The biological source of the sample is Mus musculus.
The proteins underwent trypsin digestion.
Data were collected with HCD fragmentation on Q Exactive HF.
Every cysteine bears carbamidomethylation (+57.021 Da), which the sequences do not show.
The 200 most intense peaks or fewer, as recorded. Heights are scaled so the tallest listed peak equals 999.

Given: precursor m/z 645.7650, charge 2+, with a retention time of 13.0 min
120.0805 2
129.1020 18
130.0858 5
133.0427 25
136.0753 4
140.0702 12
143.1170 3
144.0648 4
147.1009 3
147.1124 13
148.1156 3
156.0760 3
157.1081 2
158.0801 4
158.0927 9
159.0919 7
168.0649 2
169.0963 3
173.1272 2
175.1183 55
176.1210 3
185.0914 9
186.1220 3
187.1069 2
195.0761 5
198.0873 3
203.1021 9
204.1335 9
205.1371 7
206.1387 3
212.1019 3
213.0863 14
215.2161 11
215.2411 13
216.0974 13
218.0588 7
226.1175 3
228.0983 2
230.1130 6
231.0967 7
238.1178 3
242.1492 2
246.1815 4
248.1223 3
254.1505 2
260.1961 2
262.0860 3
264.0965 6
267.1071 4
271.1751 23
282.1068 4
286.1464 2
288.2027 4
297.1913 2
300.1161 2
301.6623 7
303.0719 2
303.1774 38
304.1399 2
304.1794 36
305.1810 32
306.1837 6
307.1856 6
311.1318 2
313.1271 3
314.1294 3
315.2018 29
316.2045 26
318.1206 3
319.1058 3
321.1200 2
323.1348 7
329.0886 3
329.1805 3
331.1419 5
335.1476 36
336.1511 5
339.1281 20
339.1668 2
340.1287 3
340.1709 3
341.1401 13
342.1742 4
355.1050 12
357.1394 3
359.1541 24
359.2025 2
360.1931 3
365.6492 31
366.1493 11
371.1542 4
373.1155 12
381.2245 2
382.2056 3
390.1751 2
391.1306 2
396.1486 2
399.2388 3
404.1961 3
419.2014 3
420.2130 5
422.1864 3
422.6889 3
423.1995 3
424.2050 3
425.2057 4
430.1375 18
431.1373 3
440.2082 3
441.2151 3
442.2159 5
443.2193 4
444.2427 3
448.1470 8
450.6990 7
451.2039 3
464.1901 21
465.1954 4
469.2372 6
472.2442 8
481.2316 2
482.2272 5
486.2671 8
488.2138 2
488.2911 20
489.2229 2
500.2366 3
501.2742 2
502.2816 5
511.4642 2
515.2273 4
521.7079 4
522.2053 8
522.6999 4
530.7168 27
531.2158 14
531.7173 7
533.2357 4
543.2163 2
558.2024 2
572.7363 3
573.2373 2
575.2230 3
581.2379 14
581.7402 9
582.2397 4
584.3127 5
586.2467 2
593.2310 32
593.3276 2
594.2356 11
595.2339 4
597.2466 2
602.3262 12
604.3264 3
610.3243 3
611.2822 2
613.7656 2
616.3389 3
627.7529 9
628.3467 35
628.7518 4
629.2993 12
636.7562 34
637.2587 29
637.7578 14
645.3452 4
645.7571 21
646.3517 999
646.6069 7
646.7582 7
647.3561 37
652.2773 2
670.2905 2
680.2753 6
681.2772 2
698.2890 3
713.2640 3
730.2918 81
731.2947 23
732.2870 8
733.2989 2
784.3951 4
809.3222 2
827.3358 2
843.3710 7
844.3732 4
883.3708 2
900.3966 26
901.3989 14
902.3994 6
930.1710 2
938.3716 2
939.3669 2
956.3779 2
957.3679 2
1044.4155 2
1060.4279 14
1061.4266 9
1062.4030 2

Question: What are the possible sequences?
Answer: ETCGIHEECR
Reliability: 0.99

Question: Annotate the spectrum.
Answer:
133.0427,imm(C(cam))
157.1081,y1-18
158.0927,y1-17
175.1183,y1
176.1210,y1 13C
203.1021,a2
213.0863,b2-18
218.0588,internal CG
231.0967,b2
262.0860,internal TC
267.1071,internal HE
318.1206,y2-17
319.1058,internal TCG
331.1419,internal CGI
335.1476,y2
336.1511,y2 13C
357.1394,y5-17^2+
365.6492,y5^2+
366.1493,y5^2+ 13C
373.1155,b3-18
391.1306,b3
396.1486,internal HEE
422.1864,y6^2+
422.6889,y6^2+ 13C
430.1375,b4-18
431.1373,b4-18 13C
448.1470,b4
450.6990,y7^2+
451.2039,y7^2+ 13C
464.1901,y3
465.1954,y3 13C
521.7079,y8-18^2+
522.2053,y8-17^2+
530.7168,y8^2+
531.2158,y8^2+ 13C
531.7173,y8^2+ 13C2
543.2163,b5-18
575.2230,y4-18
581.2379,y9^2+
581.7402,y9^2+ 13C
582.2397,y9^2+ 13C2
593.2310,y4
594.2356,y4 13C
595.2339,y4 13C2
636.7562,parent-18^2+
637.2587,parent-18^2+ 13C
637.7578,parent-18^2+ 13C2
645.7571,parent^2+
670.2905,a6
680.2753,b6-18
681.2772,b6-18 13C
698.2890,b6
713.2640,y5-17
730.2918,y5
731.2947,y5 13C
809.3222,b7-18
827.3358,b7
843.3710,y6
844.3732,y6 13C
883.3708,y7-17
900.3966,y7
901.3989,y7 13C
902.3994,y7 13C2
938.3716,b8-18
939.3669,b8-18 13C
956.3779,b8
1060.4279,y8
1061.4266,y8 13C